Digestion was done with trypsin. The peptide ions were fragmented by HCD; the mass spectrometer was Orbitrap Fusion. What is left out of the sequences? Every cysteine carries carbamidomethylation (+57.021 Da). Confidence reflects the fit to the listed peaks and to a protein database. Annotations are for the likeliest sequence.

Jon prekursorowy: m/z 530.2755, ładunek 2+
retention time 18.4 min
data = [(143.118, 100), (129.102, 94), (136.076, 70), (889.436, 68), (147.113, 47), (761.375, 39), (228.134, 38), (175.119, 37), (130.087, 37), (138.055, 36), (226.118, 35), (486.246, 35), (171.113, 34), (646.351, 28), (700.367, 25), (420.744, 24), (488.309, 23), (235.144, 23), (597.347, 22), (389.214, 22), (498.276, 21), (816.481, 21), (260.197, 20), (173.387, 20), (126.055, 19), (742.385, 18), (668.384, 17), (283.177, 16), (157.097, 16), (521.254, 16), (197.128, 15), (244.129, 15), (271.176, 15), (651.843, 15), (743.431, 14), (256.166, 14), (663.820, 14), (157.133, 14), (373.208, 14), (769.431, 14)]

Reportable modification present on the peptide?
None.

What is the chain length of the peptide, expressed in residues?
It contains 12 residues.

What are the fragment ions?
147.11	y1
389.21	y4
646.35	y7
761.38	y8
889.44	y10
171.11	b2
228.13	b3
129.10	y1-H2O
130.09	y1-NH3
244.13	y2-NH3
143.12	a2

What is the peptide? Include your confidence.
{"GLGADGTVGANK": "confident, 99%"}

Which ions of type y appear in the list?
y1, y4, y7, y8 and y10.

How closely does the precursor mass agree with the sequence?
The theoretical m/z is 530.2751, which gives an error of +0.8 ppm.

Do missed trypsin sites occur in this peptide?
No missed sites.